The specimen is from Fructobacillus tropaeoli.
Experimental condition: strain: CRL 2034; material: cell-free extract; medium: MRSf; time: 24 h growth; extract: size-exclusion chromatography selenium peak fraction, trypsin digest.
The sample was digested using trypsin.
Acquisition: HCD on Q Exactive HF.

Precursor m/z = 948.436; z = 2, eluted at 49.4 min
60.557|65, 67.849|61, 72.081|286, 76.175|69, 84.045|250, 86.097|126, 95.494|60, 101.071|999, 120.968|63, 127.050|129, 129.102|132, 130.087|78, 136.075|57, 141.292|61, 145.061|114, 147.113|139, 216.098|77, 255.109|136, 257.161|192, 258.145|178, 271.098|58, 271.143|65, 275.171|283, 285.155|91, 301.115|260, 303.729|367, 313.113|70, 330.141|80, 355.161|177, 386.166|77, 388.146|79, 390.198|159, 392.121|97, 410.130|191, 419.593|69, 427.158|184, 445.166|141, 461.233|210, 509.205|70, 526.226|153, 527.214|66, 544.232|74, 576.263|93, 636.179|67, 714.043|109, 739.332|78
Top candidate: GSQGDVNGIITDYDADQK [99%]
Mods: none
Monoisotopic mass: 1894.8545 Da
Backbone bonds with an ion: 10 of 17
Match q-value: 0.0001
Protein: Cell shape-determining protein MreC (mreC, A0A3F3H172)
Position in protein: 193-210
Neutral mass: 1894.857 Da
Fragment annotation: 72.081 is immonium V | 84.045 is immonium Q-NH3 | 86.097 is immonium L/I | 101.071 is immonium Q | 127.050 is b2-H2O | 129.102 is y1-H2O | 130.087 is y1-NH3 | 136.075 is immonium Y | 145.061 is b2 | 147.113 is y1 | 216.098 is internal-SQ | 255.109 is b3-H2O | 257.161 is y2-H2O | 258.145 is y2-NH3 | 271.143 is internal-VNG | 275.171 is y2 | 285.155 is internal-NGI | 301.115 is internal-QGD | 313.113 is b4-NH3 | 330.141 is b4 | 386.166 is internal-GDVN | 388.146 is internal-SQGD | 390.198 is y3 | 427.158 is b5-H2O | 445.166 is b5 | 461.233 is y4 | 526.226 is b6-H2O | 527.214 is b6-NH3 | 544.232 is b6 | 576.263 is y5 | 739.332 is y6